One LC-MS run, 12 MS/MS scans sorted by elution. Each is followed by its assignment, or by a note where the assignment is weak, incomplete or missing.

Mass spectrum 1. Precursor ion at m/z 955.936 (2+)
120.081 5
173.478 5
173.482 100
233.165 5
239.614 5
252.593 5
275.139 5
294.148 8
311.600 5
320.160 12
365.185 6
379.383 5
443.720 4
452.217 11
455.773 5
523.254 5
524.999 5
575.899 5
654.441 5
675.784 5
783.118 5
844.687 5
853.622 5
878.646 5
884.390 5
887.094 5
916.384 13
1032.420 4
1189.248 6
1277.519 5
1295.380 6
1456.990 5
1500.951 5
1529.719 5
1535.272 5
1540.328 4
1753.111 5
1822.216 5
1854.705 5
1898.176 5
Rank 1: TAFIAGYGDVGKGC[Trioxidation]ASAM[Oxidation]K - very low
Annotated peaks: y2 +M[Oxidation]K 294.148, y3 +A 365.185, y4 +S 452.217, y5 +A 523.254, y9 916.384, y13 2+ 675.784, b3 +TAF 320.160, imm F 120.081

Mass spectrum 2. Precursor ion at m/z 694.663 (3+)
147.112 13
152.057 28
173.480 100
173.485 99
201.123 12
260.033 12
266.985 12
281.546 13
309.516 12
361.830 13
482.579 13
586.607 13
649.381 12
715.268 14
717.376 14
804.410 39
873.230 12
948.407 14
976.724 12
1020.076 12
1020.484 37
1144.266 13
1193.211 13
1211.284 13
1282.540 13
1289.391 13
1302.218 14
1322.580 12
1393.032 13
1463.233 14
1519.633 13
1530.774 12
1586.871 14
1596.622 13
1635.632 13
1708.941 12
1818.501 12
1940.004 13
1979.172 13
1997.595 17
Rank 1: AAAQVSM[Oxidation]GTDISESDLDNIK picked at isotope +1 - high
Elemental formula: C84H141N23O36S
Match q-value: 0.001
Annotated peaks: y1 +K 147.112, y6 717.376, y7 +S 804.410, y9 +SE 1020.484, b10 948.407

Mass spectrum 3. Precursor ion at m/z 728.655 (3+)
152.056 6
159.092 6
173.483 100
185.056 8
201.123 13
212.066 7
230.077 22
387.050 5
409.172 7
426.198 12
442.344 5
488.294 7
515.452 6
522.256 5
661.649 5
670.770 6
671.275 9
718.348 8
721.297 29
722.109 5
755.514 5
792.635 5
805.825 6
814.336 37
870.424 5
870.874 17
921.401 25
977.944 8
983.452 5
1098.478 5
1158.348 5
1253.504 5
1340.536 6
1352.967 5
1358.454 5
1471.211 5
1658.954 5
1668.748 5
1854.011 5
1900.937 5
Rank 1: DNLTLWTSEM[Dioxidation]QDDDKNRA - high
Elemental formula: C88H138N26O37S
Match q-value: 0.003
Annotated peaks: y4 488.294, y6 +DD 718.348, y10 1253.504, y11 +S 1340.536, y11 2+ 670.770, y12 2+ +T 721.297, y13 2+ +W 814.336, y14 2+ +L 870.874, y15 2+ +T 921.401, y16 2+ +L 977.944, b2 +DN 230.077, y13-NH3 2+ 805.825, b2-H2O 212.066, b4-H2O 426.198, imm W 159.092, y11 2+ isotope 671.275

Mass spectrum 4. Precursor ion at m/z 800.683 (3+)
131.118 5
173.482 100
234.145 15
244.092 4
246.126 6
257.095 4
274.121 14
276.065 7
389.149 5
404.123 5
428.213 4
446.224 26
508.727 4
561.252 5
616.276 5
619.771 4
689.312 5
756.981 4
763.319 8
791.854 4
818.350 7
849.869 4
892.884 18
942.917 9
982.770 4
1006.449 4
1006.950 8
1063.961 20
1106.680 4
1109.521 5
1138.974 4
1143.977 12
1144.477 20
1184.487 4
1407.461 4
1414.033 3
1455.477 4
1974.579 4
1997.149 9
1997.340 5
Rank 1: IC[Carbamidomethyl]DQVSDAVLDAC[Carbamidomethyl]LEQDPDSK with a sodium ion in place of a proton (+21.982 Da) (unlocalised) - low
Annotated peaks: y2 +SK 234.145, y4 +PD 446.224, y5 +D 561.252, y6 +Q 689.312, y14 2+ 791.854, y16 2+ +SD 892.884, y18 2+ +QV 1006.449, y19 2+ +D 1063.961, y20 2+ +C[Carbamidomethyl] 1143.977, b2 +IC[Carbamidomethyl] 274.121, b3 +D 389.149, b5 +QV 616.276, y4-H2O 428.213, a2 246.126, internal DQ 244.092, internal C[Carbamidomethyl]D 276.065, internal C[Carbamidomethyl]DQ 404.123, y18 2+ isotope 1006.950, y20 2+ isotope 1144.477

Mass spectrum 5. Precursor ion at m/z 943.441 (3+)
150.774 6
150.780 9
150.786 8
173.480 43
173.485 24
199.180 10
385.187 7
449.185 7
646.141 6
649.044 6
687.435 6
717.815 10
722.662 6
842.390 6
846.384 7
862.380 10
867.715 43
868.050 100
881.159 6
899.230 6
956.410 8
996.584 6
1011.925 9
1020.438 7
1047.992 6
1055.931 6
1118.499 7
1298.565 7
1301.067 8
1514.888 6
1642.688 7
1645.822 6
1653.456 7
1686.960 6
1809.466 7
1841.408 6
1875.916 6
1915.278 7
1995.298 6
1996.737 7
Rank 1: IIPGFM[Oxidation]IQGGDFTHGDGTGGESIYGER picked at isotope +1 - low / IIP[Oxidation]GFMIQGGDFTHGDGTGGESIYGER picked at isotope +1 - very low
Localization is not certain.
Annotated peaks for the leading candidate: y14 2+ 717.815, y19 2+ 956.410, y20 2+ +Q 1020.438, y25 2+ 1301.067, y25 3+ 867.715, y20-NH3 2+ 1011.925, a2 199.180, y25 3+ isotope 868.050

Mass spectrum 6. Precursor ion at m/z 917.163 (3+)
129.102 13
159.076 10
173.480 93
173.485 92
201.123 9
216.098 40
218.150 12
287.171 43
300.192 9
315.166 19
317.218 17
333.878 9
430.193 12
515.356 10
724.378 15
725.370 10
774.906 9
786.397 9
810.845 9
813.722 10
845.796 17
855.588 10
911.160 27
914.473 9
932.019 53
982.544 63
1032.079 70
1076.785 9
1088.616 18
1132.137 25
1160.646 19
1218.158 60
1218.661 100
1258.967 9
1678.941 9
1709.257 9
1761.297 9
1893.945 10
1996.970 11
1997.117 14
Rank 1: TGGVN[Deamidated]GSIVTPEALARPENAGLEVVVAK - high
Elemental formula: C119H201N33O41
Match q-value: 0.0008
Annotated peaks: y2 +AK 218.150, y3 +V 317.218, y5 +VV 515.356, y18 2+ 932.019, y19 2+ +T 982.544, y20 2+ +V 1032.079, y21 2+ +I 1088.616, y22 2+ +S 1132.137, y23 2+ +G 1160.646, y24 2+ +N[Deamidated] 1218.158, b2 +TG 159.076, b3 +G 216.098, b4 +V 315.166, b5 +N[Deamidated] 430.193, b9 786.397, y1-H2O 129.102, y2-NH3 201.123, y3-NH3 300.192, a4 287.171, prec-H2O 3+ 911.160, y24 2+ isotope 1218.661

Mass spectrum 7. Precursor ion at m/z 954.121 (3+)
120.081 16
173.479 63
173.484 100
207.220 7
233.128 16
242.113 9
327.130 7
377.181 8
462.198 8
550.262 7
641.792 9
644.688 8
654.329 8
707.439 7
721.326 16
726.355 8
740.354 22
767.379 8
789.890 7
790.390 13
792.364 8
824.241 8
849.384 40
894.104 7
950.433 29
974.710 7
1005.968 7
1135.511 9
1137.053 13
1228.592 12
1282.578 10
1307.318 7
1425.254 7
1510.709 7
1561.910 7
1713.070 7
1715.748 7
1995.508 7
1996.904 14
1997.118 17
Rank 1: SGPYGQIFRPDNFVFGQTGAGNNW[Dioxidation]AK - low
Annotated peaks: y4 550.262, y6 +GN 721.326, y7 +A 792.364, y8 +G 849.384, y9 +T 950.433, y11 +GQ 1135.511, y12 +F 1282.578, y12 2+ 641.792, y18 2+ 1005.968, y22 2+ 1228.592, b3 +SGP 242.113, b5 +YG 462.198, b13 2+ 740.354, b14 2+ +V 789.890, y14-H2O 1510.709, internal PDN 327.130, imm F 120.081, b14 2+ isotope 790.390

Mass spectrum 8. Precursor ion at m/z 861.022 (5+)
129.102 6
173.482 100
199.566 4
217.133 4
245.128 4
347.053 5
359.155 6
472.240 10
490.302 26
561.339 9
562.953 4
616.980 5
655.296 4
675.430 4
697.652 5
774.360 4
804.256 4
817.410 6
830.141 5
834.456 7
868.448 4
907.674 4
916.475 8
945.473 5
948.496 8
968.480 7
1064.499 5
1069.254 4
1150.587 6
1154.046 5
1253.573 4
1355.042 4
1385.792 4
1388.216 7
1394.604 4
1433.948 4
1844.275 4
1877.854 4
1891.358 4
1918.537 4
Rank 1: DKDIPTFVVGVNEGDYKHEYPIISNASC[Carbamidomethyl]TTNC[Carbamidomethyl]LAPFVK picked at isotope +2 - high
Elemental formula: C191H292N48O61S2
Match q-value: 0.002
Annotated peaks: y4 490.302, y5 +A 561.339, y7 +C[Carbamidomethyl]L 834.456, y8 +N 948.496, y10 +TT 1150.587, b3 +DKD 359.155, b4 +I 472.240, b7 +PTF 817.410, b8 +V 916.475, b20 2+ 1154.046, y1-H2O 129.102

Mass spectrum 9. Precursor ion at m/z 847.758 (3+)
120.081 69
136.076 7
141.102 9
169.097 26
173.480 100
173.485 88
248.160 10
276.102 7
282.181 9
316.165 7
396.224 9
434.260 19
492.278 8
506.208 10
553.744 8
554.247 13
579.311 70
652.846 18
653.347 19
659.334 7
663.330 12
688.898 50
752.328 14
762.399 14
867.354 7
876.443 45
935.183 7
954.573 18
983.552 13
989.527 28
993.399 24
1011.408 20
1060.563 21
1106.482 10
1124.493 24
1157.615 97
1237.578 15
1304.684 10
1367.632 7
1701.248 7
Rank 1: LYEM[Oxidation]QAN[Deamidated]GSLLFPAINVNDSVTK - very high
Elemental formula: C112H177N27O38S
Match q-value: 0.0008
Annotated peaks: y2 +TK 248.160, y4 +SV 434.260, y6 +ND 663.330, y7 +V 762.399, y8 +N 876.443, y9 +I 989.527, y10 +A 1060.563, y11 +P 1157.615, y11 2+ 579.311, y12 +F 1304.684, y12 2+ 652.846, b6 752.328, b7 +N[Deamidated] 867.354, b9 +GS 1011.408, b10 +L 1124.493, b11 +L 1237.578, b9-H2O 993.399, b10-H2O 1106.482, internal PA-CO 141.102, internal PA 169.097, internal M[Oxidation]Q 276.102, internal PAI 282.181, internal FPA 316.165, internal PAIN 396.224, imm F 120.081, imm Y 136.076, y12 2+ isotope 653.347

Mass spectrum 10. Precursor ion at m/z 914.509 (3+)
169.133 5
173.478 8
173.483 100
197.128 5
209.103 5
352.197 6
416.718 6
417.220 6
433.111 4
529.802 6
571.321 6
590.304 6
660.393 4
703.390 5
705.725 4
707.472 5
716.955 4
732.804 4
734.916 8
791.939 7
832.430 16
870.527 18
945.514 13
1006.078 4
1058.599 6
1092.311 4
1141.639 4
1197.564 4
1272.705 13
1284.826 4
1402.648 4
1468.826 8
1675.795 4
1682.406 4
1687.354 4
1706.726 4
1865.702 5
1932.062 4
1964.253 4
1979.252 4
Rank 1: HAPNAVLEIITNPVN[Deamidated]STVPIAVETLK - high
Elemental formula: C123H205N31O39
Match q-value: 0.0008
Annotated peaks: y6 660.393, y8 +PI 870.527, y12 1272.705, y14 +PV 1468.826, y14 2+ 734.916, y15 2+ +N 791.939, b2 +HA 209.103, b6 590.304, b7 +L 703.390, b7 2+ 352.197, b8 +E 832.430, b8 2+ 416.718, b9 +I 945.514, b10 +I 1058.599, b10 2+ 529.802, b11-H2O 1141.639, b11-H2O 2+ 571.321, internal PV-CO 169.133, internal PV 197.128, b8 2+ isotope 417.220

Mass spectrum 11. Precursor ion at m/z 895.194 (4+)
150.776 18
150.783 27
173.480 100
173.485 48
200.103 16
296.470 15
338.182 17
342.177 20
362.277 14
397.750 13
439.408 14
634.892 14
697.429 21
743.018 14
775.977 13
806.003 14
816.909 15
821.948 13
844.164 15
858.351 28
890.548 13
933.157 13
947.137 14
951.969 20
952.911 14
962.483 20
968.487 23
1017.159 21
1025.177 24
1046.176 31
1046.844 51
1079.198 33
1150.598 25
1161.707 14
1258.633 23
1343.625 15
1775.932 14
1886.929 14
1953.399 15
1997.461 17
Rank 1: AAAQVSM[Oxidation]GTDISESDLDNIKDLAHQVIALSEYR picked at isotope +1 - high
Elemental formula: C151H246N42O56S
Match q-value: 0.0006
Annotated peaks: y2 +YR 338.182, y14 2+ 821.948, y20 2+ 1150.598, y22 2+ +SE 1258.633, y27 3+ 1017.159, y28 3+ +S 1046.176, y29 3+ +V 1079.198, b4 342.177, b27 3+ 947.137

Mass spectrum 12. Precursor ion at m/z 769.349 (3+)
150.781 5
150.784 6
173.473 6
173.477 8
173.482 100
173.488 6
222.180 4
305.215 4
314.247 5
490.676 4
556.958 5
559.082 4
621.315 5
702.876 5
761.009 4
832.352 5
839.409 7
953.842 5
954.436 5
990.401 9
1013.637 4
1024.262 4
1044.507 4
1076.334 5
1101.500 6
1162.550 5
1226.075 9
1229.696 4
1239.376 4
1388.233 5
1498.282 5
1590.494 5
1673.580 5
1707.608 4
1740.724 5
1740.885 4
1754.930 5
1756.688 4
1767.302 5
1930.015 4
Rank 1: EIC[Carbamidomethyl]TAEGAVLC[Carbamidomethyl]FDEVMTGFR picked at isotope +1 - high
Elemental formula: C98H153N25O33S3
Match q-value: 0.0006
Annotated peaks: y7 839.409, y8 +D 954.436, y9 +F 1101.500, b8 832.352, b10 +VL 1044.507

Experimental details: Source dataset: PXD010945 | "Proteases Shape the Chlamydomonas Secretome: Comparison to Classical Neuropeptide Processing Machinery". Biological source: Chlamydomonas reinhardtii. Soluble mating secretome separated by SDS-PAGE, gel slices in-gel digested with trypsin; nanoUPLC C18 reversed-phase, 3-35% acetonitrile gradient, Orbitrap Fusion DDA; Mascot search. Sample conditions: material: soluble secretome of mating gametes; extract: SDS-PAGE gel slice, tryptic digest. Cleaved with trypsin. Fragment spectra were generated by HCD and measured on Orbitrap Fusion.